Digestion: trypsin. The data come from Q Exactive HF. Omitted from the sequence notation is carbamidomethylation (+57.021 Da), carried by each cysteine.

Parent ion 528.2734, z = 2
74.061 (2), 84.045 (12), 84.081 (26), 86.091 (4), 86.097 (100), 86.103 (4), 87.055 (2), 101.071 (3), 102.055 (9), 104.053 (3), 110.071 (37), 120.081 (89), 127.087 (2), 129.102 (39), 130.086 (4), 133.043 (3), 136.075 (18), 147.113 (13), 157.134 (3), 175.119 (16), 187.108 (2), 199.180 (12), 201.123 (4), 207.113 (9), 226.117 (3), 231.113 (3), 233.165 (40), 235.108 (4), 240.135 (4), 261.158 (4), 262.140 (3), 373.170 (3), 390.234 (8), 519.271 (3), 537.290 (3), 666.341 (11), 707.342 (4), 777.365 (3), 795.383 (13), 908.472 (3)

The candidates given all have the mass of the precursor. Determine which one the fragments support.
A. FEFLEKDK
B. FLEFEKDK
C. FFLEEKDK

Answer: B (FLEFEKDK). Counting the matched b and y ions gives 5 for A, 8 for B and 5 for C.

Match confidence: 99%
Peak assignments: 86.097 = imm(L/I) | 120.081 = imm(F) | 233.165 = a2+ | 129.102 = y1-H2O+ | 84.081 = imm(K-NH3) | 795.383 = y6+ | 147.113 = y1+ | 84.045 = imm(E-H2O) | 666.341 = y5+ | 102.055 = imm(E) | 390.234 = y3+ | 130.086 = y1-NH3+ | 261.158 = b2+ | 519.271 = y4+ | 373.170 = EKD internal | 262.140 = y2+ | 908.472 = y7+ | 777.365 = y6-H2O+